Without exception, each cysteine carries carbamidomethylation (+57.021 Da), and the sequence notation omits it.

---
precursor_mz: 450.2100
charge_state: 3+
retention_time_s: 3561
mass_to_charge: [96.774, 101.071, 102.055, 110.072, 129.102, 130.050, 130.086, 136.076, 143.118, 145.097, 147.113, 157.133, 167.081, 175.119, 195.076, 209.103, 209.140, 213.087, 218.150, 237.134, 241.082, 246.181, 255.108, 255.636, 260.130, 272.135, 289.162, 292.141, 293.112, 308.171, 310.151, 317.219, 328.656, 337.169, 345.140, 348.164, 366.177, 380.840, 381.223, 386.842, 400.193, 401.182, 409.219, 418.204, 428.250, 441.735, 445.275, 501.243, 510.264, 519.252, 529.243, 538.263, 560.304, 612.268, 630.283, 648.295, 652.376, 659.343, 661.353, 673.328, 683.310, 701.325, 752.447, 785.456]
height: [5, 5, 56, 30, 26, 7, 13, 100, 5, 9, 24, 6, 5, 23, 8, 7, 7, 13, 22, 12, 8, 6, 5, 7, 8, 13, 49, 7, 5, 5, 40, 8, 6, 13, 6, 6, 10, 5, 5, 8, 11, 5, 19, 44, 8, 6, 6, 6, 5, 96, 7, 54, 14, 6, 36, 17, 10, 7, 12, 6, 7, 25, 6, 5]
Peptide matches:
1. TAHVEYETENR	0.99
Formula: C56H85N17O22
Calculated monoisotopic mass: 1347.6055 Da
Explained intensity: 72%
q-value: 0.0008
Observed mass: 1347.608 Da
What each peak is: [(175.119, "y1"), (289.162, "y2"), (418.204, "y3"), (519.252, "y4"), (260.130, "y4(2+)"), (648.295, "y5"), (310.151, "b3"), (409.219, "b4"), (538.263, "b5"), (701.325, "b6"), (272.135, "y2-17"), (400.193, "y3-18"), (401.182, "y3-17"), (501.243, "y4-18"), (630.283, "y5-18"), (292.141, "b3-18"), (683.310, "b6-18"), (145.097, "a2"), (381.223, "a4"), (510.264, "a5"), (673.328, "a6"), (209.103, "internal AH"), (209.140, "internal HV-28"), (237.134, "internal HV"), (293.112, "internal EY"), (308.171, "internal AHV"), (345.140, "internal TEN"), (348.164, "internal HVE-18"), (366.177, "internal HVE"), (529.243, "internal HVEY"), (102.055, "Imm-E"), (110.072, "Imm-H"), (136.076, "Imm-Y")]

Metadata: Digestion of the proteins employed trypsin. MS instrument: Q Exactive | fragmentation: HCD.